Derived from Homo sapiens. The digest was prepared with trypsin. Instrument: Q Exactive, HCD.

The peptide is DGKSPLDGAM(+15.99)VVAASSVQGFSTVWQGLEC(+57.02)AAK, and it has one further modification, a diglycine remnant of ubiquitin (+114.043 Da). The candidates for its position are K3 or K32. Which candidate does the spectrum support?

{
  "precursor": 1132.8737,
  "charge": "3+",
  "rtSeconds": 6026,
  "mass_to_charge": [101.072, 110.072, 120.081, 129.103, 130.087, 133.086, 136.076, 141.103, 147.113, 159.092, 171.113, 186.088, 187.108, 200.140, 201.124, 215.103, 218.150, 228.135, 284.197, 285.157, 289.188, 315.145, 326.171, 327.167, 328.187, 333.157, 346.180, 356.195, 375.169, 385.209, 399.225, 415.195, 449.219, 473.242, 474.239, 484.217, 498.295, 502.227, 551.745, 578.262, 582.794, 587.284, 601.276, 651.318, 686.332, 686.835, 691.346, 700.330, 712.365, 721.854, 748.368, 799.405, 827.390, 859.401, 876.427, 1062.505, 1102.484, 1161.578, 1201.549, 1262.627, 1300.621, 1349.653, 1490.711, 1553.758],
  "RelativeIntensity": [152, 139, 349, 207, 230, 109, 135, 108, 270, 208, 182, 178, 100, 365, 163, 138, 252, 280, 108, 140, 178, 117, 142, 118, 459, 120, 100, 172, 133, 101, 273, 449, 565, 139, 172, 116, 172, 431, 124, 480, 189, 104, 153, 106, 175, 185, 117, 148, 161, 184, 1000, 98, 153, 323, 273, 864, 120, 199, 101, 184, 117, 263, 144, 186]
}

The modification is assigned to K3: DGK(+114.04)SPLDGAM(+15.99)VVAASSVQGFSTVWQGLEC(+57.02)AAK. Looking at y4 at 449.219, y7 at 748.368 and y9 at 1062.505, the match is with K3, not with K32.

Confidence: 90%
Ions assigned: 147.113 [y1] | 218.150 [y2] | 289.188 [y3] | 449.219 [y4] | 578.262 [y5] | 691.346 [y6] | 346.180 [y6^2+] | 748.368 [y7] | 876.427 [y8] | 1062.505 [y9] | 1161.578 [y10] | 1262.627 [y11] | 1349.653 [y12] | 1553.758 [y14] | 415.195 [b3] | 502.227 [b4] | 712.365 [b6] | 827.390 [b7] | 1102.484 [b10] | 551.745 [b10^2+] | 1201.549 [b11] | 601.276 [b11^2+] | 1300.621 [b12] | 686.332 [b13^2+] | 721.854 [b14^2+] | 129.103 [y1-H2O] | 130.087 [y1-NH3] | 200.140 [y2-H2O] | 201.124 [y2-NH3] | 859.401 [y8-NH3] | 484.217 [b4-H2O] | 171.113 [int VA] | 186.088 [int QG] | 187.108 [int SV] | 228.135 [int VQ] | 285.157 [int VQG] | 315.145 [int WQ] | 326.171 [int PLD] | 333.157 [int QGF] | 375.169 [int GAM(+15.99)V] | 474.239 [int STVW] | 101.072 [Q immonium] | 120.081 [F immonium] | 159.092 [W immonium] | 686.835 [b13^2+ 13C]